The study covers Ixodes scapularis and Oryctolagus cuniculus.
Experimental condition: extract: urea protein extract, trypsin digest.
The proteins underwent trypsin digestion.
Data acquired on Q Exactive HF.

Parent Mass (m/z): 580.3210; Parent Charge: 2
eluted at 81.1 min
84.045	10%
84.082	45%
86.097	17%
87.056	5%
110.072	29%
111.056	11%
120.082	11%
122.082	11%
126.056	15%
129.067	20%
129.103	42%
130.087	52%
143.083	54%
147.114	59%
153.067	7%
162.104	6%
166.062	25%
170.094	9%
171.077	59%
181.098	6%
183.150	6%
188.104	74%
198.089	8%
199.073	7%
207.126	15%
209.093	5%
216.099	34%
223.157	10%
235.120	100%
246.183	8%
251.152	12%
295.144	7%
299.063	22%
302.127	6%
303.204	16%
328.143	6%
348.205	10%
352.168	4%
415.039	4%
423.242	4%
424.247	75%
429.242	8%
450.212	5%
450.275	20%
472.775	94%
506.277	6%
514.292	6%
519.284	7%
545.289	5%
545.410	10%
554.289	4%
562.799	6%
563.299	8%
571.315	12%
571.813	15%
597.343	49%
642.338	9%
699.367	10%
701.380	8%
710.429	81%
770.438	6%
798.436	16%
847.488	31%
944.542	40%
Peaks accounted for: 235.120 = internal-PH; 472.775 = y8++; 710.429 = y6; 424.247 = y7++; 188.104 = a2; 147.114 = y1; 130.087 = y1-NH3; 597.343 = y5; 84.082 = imm. K-NH3; 129.103 = y1-H2O; 944.542 = y8; 216.099 = b2; 847.488 = y7; 110.072 = imm. H; 450.275 = y4; 86.097 = imm. L/I; 303.204 = y3; 207.126 = internal-PH-CO; 571.813 = prec-NH3++; 571.315 = prec-H2O++; 251.152 = internal-HI; 120.082 = imm. F; 348.205 = internal-PHI; 699.367 = internal-PHIFFG; 223.157 = internal-HI-CO; 198.089 = b2-H2O; 563.299 = b5; 246.183 = y2; 295.144 = b3-H2O; 199.073 = b2-NH3; 514.292 = y9-H2O++; 87.056 = a1; 545.289 = b5-H2O; 450.212 = b4; 352.168 = internal-FFG
Leading candidate: NTPHIFFGVK (99%)
Mods: none
Chemical formula: C56H82N14O13
Theoretical neutral mass: 1158.6186 Da
Precursor error: +7.6 ppm
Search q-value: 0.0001
Precursor neutral mass: 1158.627 Da
Order taken from the database: N1-T2